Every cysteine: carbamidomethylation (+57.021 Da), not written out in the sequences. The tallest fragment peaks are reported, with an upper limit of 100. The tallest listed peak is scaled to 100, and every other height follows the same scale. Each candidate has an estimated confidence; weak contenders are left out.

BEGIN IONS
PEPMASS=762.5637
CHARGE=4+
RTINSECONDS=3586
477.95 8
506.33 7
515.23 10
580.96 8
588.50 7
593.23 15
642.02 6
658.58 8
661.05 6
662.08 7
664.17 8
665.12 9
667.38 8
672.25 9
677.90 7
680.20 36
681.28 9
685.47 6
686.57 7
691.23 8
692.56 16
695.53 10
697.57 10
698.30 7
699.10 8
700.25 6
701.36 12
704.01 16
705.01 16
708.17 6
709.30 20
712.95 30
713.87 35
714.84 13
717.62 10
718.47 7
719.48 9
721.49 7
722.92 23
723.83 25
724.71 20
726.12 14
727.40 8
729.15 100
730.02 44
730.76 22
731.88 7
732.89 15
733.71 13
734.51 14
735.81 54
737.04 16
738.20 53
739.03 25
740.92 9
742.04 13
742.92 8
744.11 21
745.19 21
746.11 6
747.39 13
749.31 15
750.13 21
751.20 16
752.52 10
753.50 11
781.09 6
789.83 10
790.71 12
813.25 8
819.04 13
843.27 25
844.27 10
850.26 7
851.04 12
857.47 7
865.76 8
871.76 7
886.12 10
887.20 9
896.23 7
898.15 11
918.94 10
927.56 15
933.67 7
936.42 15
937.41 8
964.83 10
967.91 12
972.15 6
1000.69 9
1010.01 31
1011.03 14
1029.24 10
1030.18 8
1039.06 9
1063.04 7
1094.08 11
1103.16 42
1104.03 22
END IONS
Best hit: EDLHPDPEVQS[Phospho]AKDETFGEYSDSDEK - 0.90 / EDLHPDPEVQSAKDET[Phospho]FGEYSDSDEK - 0.10
Intensity explained: 21%
Backbone bonds with an ion: 7 of 25
Species: Mus musculus
Measured neutral mass: 3046.226 Da
Matched peaks (top candidate):
735.81 b19+++
738.20 prec-H3PO4++++
1103.16 b19++
680.20 y6
1010.01 b17++
843.27 y7
936.42 b16++
593.23 y5
844.27 y7 M+1
886.12 b15++
681.28 y6 M+1
580.96 b10++

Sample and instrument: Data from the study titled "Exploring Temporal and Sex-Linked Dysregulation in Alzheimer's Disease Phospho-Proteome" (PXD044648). The sample comes from Mus musculus. Proteins were proteolysed with trypsin. Fragmentation by CID; spectra measured on LTQ Orbitrap Elite. MS2 resolution: low (0.5 m/z tolerance).